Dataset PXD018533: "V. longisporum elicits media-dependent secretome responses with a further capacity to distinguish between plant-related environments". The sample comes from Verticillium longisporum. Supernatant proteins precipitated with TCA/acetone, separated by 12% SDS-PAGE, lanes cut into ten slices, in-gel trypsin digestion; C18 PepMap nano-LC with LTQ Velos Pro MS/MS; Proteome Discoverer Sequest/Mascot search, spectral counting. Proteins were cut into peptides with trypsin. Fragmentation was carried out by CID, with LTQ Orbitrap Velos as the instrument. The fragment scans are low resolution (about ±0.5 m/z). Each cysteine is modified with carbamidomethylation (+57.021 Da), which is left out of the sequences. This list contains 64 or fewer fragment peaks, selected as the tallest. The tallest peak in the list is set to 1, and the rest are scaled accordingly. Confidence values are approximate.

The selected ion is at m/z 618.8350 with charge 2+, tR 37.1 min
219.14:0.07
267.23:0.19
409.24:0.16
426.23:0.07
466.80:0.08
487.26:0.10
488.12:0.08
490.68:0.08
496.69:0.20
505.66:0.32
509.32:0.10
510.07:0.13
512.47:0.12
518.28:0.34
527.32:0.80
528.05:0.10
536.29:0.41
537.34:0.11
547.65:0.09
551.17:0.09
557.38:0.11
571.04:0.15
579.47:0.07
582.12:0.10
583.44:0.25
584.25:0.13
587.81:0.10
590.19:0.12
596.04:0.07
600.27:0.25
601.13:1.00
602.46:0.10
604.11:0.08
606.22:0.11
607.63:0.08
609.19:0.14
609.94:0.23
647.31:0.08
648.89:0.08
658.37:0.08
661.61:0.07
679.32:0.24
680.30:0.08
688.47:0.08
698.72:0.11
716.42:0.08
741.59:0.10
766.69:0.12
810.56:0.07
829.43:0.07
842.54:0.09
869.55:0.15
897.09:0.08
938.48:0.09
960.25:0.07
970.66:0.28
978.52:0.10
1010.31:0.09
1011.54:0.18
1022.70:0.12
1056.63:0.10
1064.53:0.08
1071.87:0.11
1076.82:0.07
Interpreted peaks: 219.14 [b2]; 267.23 [y2]; 510.07 [y9²⁺]; 536.29 [b10²⁺ or y10-H2O²⁺]; 609.94 [precursor-H2O²⁺]; 688.47 [y6-H2O]; 741.59 [b7]; 869.55 [b8]; 970.66 [b9]
Rank 1: FASPKPLQTTF (very high)
Chemical formula: C59H89N13O16 | Monoisotopic mass: 1235.6550 Da | Precursor mass error: +0.3 ppm | Intensity explained: 17% | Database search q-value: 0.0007 | Neutral mass: 1235.655 Da | Termini: one end was not made by the enzyme | Stretches of unproven order: F1-A2, S3-L7, T10-F11